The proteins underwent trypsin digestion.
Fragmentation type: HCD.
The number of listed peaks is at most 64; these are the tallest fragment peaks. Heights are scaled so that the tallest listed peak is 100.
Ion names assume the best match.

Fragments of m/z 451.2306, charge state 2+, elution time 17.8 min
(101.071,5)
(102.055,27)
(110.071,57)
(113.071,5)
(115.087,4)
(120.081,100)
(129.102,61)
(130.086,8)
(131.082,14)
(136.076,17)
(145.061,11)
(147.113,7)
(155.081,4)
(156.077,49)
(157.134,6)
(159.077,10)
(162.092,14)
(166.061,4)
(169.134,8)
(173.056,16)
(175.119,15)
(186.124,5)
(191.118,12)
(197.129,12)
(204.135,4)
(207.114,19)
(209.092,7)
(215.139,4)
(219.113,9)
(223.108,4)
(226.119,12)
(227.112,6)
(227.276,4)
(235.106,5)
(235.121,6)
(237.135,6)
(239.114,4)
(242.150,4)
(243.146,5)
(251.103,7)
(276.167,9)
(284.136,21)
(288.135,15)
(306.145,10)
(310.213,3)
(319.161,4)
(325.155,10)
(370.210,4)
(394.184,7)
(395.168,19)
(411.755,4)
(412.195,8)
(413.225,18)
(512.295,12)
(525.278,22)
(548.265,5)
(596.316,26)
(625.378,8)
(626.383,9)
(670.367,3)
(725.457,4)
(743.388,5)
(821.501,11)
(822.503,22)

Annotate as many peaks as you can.
y1 156.08
y2 227.11
y3 284.14
y4 412.20
y5 525.28
y6 596.32
y7 743.39
b2 159.08
b3 306.15
y4-H2O 394.18
y4-NH3 395.17
b3-H2O 288.14
a2 131.08
int. FA-CO 191.12
int. SF-CO 207.11
int. FA 219.11
int. SF 235.11
int. LQ 242.15
int. ALQG 370.21
Q immonium 101.07
H immonium 110.07
F immonium 120.08

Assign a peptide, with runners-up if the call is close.
ASFALQGAH, probability 99%

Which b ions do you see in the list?
b2 and b3.

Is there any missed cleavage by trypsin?
No, none.

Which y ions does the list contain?
y1, y2, y3, y4, y5, y6 and y7.